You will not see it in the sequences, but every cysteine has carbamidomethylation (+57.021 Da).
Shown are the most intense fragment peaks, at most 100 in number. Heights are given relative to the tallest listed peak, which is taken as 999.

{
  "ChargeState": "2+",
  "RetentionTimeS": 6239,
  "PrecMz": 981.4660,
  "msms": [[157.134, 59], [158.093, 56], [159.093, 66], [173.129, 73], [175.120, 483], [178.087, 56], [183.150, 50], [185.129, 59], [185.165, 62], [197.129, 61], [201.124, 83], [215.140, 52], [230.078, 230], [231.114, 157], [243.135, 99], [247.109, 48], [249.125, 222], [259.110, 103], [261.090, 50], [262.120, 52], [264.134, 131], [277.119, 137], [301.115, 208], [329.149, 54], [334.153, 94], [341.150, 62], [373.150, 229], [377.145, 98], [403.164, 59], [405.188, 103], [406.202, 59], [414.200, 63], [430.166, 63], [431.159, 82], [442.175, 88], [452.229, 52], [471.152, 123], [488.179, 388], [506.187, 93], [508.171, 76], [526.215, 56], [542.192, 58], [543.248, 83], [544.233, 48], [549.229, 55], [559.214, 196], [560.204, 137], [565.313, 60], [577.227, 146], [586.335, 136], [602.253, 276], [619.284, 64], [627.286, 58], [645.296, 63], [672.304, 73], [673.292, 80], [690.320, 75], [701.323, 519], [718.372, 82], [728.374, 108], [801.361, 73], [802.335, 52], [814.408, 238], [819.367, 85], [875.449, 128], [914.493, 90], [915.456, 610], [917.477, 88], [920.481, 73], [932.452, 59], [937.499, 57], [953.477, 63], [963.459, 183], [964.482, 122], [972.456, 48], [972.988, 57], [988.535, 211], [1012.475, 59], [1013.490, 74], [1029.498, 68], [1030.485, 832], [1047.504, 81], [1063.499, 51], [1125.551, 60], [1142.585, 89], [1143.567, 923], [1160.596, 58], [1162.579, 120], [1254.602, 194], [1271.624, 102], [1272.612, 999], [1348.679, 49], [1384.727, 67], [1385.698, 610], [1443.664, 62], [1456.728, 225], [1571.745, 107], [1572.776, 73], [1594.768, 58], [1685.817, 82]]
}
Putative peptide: no confident match
Measured neutral mass: 1960.917 Da

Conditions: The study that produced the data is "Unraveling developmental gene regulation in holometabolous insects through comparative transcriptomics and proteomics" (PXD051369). Source species: Bombyx mori. The protease here was trypsin. Run on Orbitrap Exploris 480, fragmented with HCD.